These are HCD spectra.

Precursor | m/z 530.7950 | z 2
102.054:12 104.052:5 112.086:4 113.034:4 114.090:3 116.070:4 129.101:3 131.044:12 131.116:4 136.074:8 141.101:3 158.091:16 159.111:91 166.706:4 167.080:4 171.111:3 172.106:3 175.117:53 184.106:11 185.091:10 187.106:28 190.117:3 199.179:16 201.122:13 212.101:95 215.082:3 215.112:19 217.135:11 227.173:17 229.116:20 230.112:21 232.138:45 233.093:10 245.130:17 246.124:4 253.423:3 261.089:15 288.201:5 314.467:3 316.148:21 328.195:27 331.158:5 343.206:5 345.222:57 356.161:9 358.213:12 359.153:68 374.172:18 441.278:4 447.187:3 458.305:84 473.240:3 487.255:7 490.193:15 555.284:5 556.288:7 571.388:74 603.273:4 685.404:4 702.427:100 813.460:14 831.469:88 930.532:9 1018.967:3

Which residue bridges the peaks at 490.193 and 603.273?
They sit 113.080 apart, and that matches leucine or isoleucine (L/I) (residue mass 113.084).

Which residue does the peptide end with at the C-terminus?
That is arginine (R).

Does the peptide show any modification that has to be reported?
Yes. To be listed: carbamylation on the N-terminus.

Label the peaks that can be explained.
175.117  y1
232.138  y2
345.222  y3
458.305  y4
571.388  y5
702.427  y6
831.469  y7
930.532  y8
131.044  b1
230.112  b2
359.153  b3
490.193  b4
603.273  b5
158.091  y1-NH3
215.112  y2-NH3
328.195  y3-NH3
441.278  y4-NH3
685.404  y6-NH3
343.206  y6-NH3^2
813.460  y7-H2O
212.101  b2-H2O
331.158  a3
171.111  internal LG
199.179  internal LI-CO
201.122  internal VE-CO
217.135  internal ML-CO
227.173  internal LI
229.116  internal VE
233.093  internal EM-CO
245.130  internal ML
261.089  internal EM
356.161  internal EML-H2O
358.213  internal MLI
374.172  internal EML
473.240  internal VEML
487.255  internal EMLI
102.054  imm(E)
104.052  imm(M)
112.086  imm(R-NH3)

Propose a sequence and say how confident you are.
#1 [+43.0058]-SVEMLILGR | very high

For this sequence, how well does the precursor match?
By calculation the m/z is 530.7946, which means an error of +0.7 ppm.

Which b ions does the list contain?
b1, b2, b3, b4 and b5.